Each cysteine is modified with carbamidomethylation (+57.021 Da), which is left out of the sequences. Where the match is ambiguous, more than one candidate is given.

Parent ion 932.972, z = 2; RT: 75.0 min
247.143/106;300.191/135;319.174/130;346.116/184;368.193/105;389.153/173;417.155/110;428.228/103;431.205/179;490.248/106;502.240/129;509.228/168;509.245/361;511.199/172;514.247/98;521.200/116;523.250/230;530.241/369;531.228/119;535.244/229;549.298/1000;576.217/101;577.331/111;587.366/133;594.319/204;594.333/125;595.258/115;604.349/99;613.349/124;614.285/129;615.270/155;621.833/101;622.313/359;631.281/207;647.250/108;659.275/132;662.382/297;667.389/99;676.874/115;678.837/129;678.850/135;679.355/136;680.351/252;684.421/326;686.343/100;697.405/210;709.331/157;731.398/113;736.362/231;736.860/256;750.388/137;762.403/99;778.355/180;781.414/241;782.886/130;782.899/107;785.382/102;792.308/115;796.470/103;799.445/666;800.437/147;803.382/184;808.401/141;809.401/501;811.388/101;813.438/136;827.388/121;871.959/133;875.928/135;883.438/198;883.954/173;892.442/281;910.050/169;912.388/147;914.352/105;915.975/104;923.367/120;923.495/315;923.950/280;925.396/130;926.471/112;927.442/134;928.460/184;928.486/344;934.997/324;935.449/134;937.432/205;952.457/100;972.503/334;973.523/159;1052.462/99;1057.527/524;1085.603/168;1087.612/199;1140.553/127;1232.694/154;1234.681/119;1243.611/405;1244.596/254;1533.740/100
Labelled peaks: 549.298: y5+ | 662.382: y6+ +I | 799.445: y7+ +H | 928.486: y8+ +E | 1057.527: y9+ +E | 1243.611: y10+ +W | 678.850: y11++ +L | 736.362: y12++ +D | 883.438: y14++ +FF | 247.143: b2+ +VF | 509.245: b4+ +FD | 622.313: b5+ +L | 808.401: b6+ +W | 937.432: b7+ +E | 736.860: b12-H2O++ | 594.333: a5+ | 923.950: precursor-H2O++ | 679.355: y11++ isotope
Interpretation: VFFDLWEEHISSSIR (prob. 0.99)
Modified residues: none
Chemical formula: C87H125N21O25
Calculated mass: 1863.9155 Da
Source protein: LisH domain-containing protein ARMC9 (ARMC9, Q7Z3E5)
Protein positions: 73-87
Neutral mass: 1863.929 Da

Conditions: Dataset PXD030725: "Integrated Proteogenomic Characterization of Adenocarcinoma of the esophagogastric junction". The sample material stems from Homo sapiens. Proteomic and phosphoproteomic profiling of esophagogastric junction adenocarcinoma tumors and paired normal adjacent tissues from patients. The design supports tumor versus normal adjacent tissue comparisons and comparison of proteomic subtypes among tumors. The sample: material: esophagogastric junction tissue. Digestion protease: trypsin. The mass spectrometer used for acquisition was autoflex.